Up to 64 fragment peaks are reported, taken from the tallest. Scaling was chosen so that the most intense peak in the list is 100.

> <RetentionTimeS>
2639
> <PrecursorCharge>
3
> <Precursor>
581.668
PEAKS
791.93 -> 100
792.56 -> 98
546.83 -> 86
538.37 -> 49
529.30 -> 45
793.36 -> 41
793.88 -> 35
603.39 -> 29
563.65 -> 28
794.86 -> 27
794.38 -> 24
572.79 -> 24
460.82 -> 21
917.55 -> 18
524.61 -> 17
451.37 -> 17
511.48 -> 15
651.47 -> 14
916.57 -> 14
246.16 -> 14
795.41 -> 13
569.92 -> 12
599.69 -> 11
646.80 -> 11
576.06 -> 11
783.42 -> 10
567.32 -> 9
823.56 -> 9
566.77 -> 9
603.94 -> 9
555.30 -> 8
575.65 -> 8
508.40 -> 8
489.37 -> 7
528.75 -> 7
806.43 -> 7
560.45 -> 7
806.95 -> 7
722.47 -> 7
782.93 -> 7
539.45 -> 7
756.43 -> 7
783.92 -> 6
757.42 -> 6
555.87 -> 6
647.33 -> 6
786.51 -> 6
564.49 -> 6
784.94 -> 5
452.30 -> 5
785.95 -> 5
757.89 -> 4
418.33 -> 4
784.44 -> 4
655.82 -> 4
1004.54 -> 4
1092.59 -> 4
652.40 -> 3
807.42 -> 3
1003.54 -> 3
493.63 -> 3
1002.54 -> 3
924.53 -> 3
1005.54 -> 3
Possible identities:
1. [TMTpro]-RENSETALSK[TMTpro]	confident, 99%
Molecular formula: C61[13C]14H129N17[15N]4O25; Monoisotopic mass: 1741.9820 Da; Matched intensity: 30%; Backbone bonds with an ion: 5 of 9; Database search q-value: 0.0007; Taxon: Streptomyces formicae; Observed mass: 1741.982 Da; Specificity: one end was not made by the enzyme
Identified fragments:
451.37 y1
452.30 y1 isotope
460.82 b5++
511.48 b6++ or y7-H2O++
538.37 y2
539.45 y2 isotope
546.83 b7++
576.06 precursor-H2O+++
603.39 b8++
646.80 b9++
651.47 y3
652.40 y3 isotope
722.47 y4
823.56 y5
1003.54 b6-H2O
1004.54 b6-NH3
1005.54 b6-NH3 isotope
1092.59 b7

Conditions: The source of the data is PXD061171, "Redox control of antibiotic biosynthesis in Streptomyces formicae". The sample originates from Streptomyces formicae. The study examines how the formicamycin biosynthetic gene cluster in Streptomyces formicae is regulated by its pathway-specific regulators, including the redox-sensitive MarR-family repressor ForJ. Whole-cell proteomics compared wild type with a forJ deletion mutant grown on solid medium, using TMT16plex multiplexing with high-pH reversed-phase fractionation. Recorded for this sample: material: whole-cell biomass; medium: SFM agar; time: 5 days growth. Protein digestion was performed with trypsin. Spectra were recorded on Orbitrap Eclipse using CID fragmentation. The fragment scans are low resolution (about ±0.5 m/z).